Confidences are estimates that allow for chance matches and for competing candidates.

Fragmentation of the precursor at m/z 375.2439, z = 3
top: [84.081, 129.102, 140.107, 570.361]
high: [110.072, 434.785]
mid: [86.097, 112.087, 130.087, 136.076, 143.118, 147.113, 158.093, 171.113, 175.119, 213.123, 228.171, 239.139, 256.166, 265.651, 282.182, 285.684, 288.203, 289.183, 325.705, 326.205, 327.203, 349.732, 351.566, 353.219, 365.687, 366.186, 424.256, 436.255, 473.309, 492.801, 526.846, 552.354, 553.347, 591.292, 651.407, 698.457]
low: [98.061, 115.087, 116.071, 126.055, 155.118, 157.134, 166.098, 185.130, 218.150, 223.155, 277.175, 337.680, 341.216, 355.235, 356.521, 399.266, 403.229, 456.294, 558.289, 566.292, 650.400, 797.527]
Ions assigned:
ion	m/z
y1	147.113
y2	218.150
y4	473.309
y5	570.361
y5(2+)	285.684
y6	698.457
y6(2+)	349.732
y7	797.527
y7(2+)	399.266
y8(2+)	434.785
y9(2+)	526.846
y9(3+)	351.566
b2	256.166
b3	327.203
y1-H2O	129.102
y1-NH3	130.087
y6-NH3(2+)	341.216
b2-NH3	239.139
a2	228.171
internal PK[Propionyl]A	353.219
internal K[Propionyl]AV	355.235
internal PK[Propionyl]AA	424.256
Imm-K-NH3	84.081
Peptide matches:
  AK[Propionyl]AVKPK[Propionyl]AAK (prob. 90%)
Molecular formula: C52H94N14O13
Precursor error: -2.3 ppm
Explained intensity: 54%
Cleavages seen: 8 of 9
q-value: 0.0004
Measured neutral mass: 1122.710 Da
Residues whose order the peaks leave open: K7-A8

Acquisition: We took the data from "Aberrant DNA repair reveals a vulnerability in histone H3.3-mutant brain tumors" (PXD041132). The biological material was derived from Homo sapiens. Sample details: strain: U2OS; material: cells (histone gel bands from total extract). The proteins had been digested by trypsin. Fragmentation: HCD; instrument: Q Exactive HF.